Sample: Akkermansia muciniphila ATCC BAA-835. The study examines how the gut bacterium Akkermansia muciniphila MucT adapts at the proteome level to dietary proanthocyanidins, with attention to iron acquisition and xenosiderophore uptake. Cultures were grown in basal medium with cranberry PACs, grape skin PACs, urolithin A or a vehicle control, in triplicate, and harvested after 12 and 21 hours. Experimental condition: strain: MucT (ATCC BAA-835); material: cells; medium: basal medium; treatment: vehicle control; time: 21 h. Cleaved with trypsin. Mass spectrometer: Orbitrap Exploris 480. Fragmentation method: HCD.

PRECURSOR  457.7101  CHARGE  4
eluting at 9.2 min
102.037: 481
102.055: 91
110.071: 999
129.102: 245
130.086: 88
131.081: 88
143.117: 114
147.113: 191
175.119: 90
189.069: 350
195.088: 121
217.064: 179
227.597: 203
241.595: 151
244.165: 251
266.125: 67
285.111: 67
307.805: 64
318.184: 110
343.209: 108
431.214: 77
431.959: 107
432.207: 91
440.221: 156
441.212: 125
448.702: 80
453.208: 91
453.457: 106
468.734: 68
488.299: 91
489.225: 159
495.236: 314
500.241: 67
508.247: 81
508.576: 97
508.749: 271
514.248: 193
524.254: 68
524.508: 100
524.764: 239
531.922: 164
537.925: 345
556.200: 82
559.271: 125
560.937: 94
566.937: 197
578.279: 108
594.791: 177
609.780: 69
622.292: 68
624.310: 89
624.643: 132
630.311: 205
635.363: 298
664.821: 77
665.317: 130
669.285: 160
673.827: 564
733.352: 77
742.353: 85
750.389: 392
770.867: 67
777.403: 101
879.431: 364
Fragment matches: [(102.037, "a1"), (102.055, "imm(E)"), (110.071, "imm(H)"), (129.102, "y1-H2O"), (130.086, "y1-NH3"), (147.113, "y1"), (189.069, "a2"), (195.088, "int(GH)"), (217.064, "b2"), (241.595, "b5++"), (266.125, "int(AGH)"), (285.111, "b6++"), (318.184, "y5++"), (431.214, "y7-H2O++"), (440.221, "y7++"), (453.208, "precursor-H2O++++"), (453.457, "precursor-NH3++++"), (488.299, "y4"), (495.236, "y13+++"), (500.241, "y8-NH3++"), (508.749, "y8++"), (514.248, "y14+++"), (537.925, "y15+++"), (559.271, "y9++"), (566.937, "y16+++"), (594.791, "y10++"), (630.311, "y11++"), (635.363, "y5"), (664.821, "y12-H2O++"), (665.317, "y12-NH3++"), (673.827, "y12++"), (742.353, "y13++"), (750.389, "y6"), (770.867, "y14++"), (879.431, "y7")]
Putative peptide: [Delta:H(2)C(2)]-CSAGHSAATHEDFNRAK (confidence 80%); or none of these (confidence 20%)
Measured neutral mass: 1826.811 Da